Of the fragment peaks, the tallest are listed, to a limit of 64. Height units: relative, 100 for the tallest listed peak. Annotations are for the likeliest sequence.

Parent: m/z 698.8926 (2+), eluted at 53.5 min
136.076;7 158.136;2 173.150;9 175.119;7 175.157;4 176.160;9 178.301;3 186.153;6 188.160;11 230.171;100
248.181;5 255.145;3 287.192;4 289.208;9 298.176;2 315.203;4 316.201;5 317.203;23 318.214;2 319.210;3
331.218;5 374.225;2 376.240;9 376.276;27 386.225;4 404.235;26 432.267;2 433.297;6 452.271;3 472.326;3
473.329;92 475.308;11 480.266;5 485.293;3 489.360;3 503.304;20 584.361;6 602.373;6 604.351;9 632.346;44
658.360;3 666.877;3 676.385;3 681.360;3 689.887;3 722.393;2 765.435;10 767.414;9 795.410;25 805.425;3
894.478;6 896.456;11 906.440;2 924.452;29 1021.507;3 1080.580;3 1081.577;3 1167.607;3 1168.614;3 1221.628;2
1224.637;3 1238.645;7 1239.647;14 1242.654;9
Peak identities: 376.276 = y1, 473.329 = y2, 602.373 = y3, 765.435 = y4, 894.478 = y5, 1080.580 = y7, 317.203 = b1, 404.235 = b2, 503.304 = b3, 632.346 = b4, 795.410 = b5, 924.452 = b6, 1021.507 = b7, 584.361 = y3-H2O, 386.225 = b2-H2O, 485.293 = b3-H2O, 906.440 = b6-H2O, 289.208 = a1, 376.240 = a2, 475.308 = a3, 604.351 = a4, 767.414 = a5, 896.456 = a6, 689.887 = precursor-H2O++, 136.076 = imm. Y, 230.171 = tag ion, 1081.577 = y7 isotope
Likeliest peptide: (tmt)-SSVEYEPK(tmt)
Reliability: 99%
Modified residues: a TMT 6/10/11-plex tag on the N-terminus and a TMT 6/10/11-plex tag on K8 | Calculated mass: 1395.7651 Da | Matched intensity: 75% | Bond coverage: 7 of 7 | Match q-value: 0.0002 | Taxon: Mus musculus

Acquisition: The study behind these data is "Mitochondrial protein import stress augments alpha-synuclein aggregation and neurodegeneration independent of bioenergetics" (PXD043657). Sample source (organism): Mus musculus. Experimental condition: material: spinal cord, Triton X-100 insoluble fraction; extract: 0.5% Triton X-100 insoluble fraction. Peptides were generated by digestion with trypsin. MS instrument: Orbitrap Fusion Lumos.